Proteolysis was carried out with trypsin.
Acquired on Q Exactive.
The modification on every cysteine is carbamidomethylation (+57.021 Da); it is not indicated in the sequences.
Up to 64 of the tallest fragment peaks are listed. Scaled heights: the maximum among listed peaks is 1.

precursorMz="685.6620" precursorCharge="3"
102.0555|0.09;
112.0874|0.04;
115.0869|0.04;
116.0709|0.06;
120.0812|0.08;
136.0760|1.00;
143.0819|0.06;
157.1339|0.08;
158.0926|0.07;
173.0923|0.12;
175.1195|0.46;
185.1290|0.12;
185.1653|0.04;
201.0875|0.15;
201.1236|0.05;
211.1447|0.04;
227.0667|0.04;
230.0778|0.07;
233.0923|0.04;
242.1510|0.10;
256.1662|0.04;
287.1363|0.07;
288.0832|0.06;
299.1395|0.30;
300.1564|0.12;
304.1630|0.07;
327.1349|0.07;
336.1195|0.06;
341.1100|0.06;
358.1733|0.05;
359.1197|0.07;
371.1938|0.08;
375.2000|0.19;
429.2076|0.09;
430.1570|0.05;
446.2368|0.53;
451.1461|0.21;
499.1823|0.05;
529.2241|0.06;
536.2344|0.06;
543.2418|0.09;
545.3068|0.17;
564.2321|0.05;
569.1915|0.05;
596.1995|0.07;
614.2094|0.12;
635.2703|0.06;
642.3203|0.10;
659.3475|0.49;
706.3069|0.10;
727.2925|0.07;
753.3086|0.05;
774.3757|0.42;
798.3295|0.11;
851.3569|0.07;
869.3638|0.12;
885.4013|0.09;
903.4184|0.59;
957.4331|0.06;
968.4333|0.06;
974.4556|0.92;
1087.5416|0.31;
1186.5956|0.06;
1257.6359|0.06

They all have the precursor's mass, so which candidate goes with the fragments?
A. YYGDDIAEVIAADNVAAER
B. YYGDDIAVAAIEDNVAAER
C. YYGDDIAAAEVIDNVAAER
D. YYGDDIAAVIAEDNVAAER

D.

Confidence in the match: very strong, 99%
Explained peaks: 102.06 E immonium | 112.09 R-17 immonium | 115.09 int. AA-28 | 136.08 Y immonium | 143.08 int. AA | 157.13 int. IA-28 | 158.09 y1-17 | 173.09 int. AE-28 | 175.12 y1 | 185.13 int. IA | 201.09 int. AE | 230.08 int. DN | 242.15 int. AAV | 256.17 int. IAA | 287.14 y2-17 | 288.08 int. GDD | 299.14 a2 | 300.16 int. DIA | 304.16 y2 | 327.13 b2 | 336.12 int. YGD | 341.11 int. EDN-18 | 358.17 y3-17 | 359.12 int. EDN | 371.19 int. DIAA | 375.20 y3 | 429.21 y4-17 | 430.16 int. AEDN | 446.24 y4 | 451.15 int. YGDD | 499.18 b4 | 545.31 y5 | 596.20 b5-18 | 614.21 b5 | 642.32 y6-17 | 659.35 y6 | 727.29 b6 | 774.38 y7 | 798.33 b7 | 851.36 b8-18 | 869.36 b8 | 885.40 y8-18 | 903.42 y8 | 957.43 y9-17 | 968.43 b9 | 974.46 y9 | 1087.54 y10 | 1186.60 y11 | 1257.64 y12